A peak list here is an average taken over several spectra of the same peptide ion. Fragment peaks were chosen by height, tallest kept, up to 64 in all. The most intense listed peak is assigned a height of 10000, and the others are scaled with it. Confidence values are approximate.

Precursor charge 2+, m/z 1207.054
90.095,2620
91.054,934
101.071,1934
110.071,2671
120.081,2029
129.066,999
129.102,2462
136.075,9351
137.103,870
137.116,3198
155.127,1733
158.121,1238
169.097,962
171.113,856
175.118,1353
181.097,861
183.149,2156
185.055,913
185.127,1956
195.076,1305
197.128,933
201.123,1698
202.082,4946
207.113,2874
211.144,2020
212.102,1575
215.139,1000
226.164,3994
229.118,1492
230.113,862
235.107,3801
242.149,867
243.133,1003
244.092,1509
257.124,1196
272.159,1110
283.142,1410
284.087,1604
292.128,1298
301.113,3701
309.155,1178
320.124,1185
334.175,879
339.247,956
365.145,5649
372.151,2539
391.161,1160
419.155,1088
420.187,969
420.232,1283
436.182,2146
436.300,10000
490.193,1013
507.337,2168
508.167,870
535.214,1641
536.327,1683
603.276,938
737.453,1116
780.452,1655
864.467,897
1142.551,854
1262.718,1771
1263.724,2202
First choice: YAGQDIVSNASC[Carbamidomethyl]TTNC[Carboxymethyl]LAPLAK[Carboxymethyl]
Assignment confidence: 60%
Peak labels: 101.071 is imm. Q | 136.075 is imm. Y | 207.113 is a2 | 235.107 is b2 | 292.128 is b3 | 420.187 is b4 | 535.214 is b5

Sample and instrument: The sample was prepared from Escherichia coli. Fragmentation used: HCD.